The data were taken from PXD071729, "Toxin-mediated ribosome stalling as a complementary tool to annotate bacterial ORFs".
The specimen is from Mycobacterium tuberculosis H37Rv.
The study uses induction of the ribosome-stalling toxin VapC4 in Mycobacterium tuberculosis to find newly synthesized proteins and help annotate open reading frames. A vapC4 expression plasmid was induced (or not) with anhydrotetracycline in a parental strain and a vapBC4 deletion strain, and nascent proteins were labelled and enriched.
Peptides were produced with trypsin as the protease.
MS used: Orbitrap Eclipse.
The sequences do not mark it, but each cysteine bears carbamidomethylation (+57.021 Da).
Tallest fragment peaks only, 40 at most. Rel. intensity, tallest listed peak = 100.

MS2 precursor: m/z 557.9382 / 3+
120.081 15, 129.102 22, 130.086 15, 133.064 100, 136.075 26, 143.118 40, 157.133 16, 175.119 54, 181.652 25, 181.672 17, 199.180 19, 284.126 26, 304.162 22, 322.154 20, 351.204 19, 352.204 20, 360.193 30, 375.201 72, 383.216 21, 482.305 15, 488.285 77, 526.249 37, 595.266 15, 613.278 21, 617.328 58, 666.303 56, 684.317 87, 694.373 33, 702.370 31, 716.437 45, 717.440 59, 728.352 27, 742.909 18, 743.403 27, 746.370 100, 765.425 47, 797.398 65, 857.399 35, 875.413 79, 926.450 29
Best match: M(ox)AHAVSAIEEELAER - 99%
Elemental formula: C69H114N20O26S
Calculated mass: 1670.7934 Da
Bond coverage: 10 of 14
Protein: UvrABC system protein B (uvrB, P9WFC7)
Position in protein: 278-292
Neutral mass: 1670.793 Da
Order not shown by the fragments: M1-V5
Labelled peaks:
175.119 y1
304.162 y2
375.201 y3
488.285 y4
617.328 y5
746.370 y6
875.413 y7
526.249 b5
613.278 b6
684.317 b7
797.398 b8
926.450 b9
728.352 y6-H2O
857.399 y7-H2O
595.266 b6-H2O
666.303 b7-H2O